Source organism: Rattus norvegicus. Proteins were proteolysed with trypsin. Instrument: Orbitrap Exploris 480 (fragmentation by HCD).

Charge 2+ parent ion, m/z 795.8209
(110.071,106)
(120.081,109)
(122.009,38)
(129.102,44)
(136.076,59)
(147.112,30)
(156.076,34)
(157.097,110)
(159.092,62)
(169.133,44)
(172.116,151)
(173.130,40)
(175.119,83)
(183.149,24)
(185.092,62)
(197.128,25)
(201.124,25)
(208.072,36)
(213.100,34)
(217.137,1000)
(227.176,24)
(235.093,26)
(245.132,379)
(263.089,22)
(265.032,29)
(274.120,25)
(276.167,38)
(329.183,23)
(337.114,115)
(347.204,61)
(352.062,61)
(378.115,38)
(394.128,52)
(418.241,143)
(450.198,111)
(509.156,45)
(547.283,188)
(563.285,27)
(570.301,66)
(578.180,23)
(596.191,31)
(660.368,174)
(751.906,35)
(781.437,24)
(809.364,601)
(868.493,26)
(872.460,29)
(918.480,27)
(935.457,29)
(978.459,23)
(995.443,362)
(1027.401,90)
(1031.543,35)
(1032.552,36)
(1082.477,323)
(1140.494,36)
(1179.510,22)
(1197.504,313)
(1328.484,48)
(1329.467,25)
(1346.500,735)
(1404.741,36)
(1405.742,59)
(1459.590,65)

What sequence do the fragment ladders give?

The precursor is at m/z 795.8209, its charge is 2+, and its neutral mass is 1589.627 Da.

y series, C-terminal end first, starting from the mass of water plus a proton (19.018):
y1 175.119: +156.101 = R
y2 276.167: +101.048 = T
y3 347.204: +71.037 = A
y4 418.241: +71.037 = A
y5 547.283: +129.042 = E
y6 660.368: +113.085 = L/I
y7 809.364: +148.996 = C(+45.99)
y8 995.443: +186.079 = W
y9 1082.477: +87.034 = S
y10 1197.504: +115.027 = D
y11 1346.500: +148.996 = C(+45.99)
y12 1459.590: +113.090 = L/I
Subtract the last y ion from the whole peptide (MH+): 131.04 = M

Start at 1.007 (a proton) and follow the b series from the N-terminus:
b2 245.132: +244.125 = possibly F + P, or L/I + M
b3 394.128: +148.996 = C(+45.99)
b4 509.156: +115.028 = D
b5 596.191: +87.035 = S

Result: MLC[+45.9877]DSWC[+45.9877]IEAATR, 1589.617 Da (calculated). The mass differences alone cannot distinguish L from I.

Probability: 0.99
Interpreted peaks: immonium W 159.09, y(1) 175.12, a(2) 217.14, internal LC[+45.9877]-CO 235.09, b(2) 245.13, internal LC[+45.9877] 263.09, internal C[+45.9877]D 265.03, internal SW 274.12, y(2) 276.17, y(3) 347.20, internal C[+45.9877]DS 352.06, internal LC[+45.9877]D 378.12, b(3) 394.13, y(4) 418.24, b(4) 509.16, y(5) 547.28, b(5)-H2O 578.18, b(5) 596.19, y(6) 660.37, y(7) 809.36, y(8) 995.44, y(9) 1082.48, y(10) 1197.50, y(11)-H2O 1328.48, y(11)-NH3 1329.47, y(11) 1346.50, y(12) 1459.59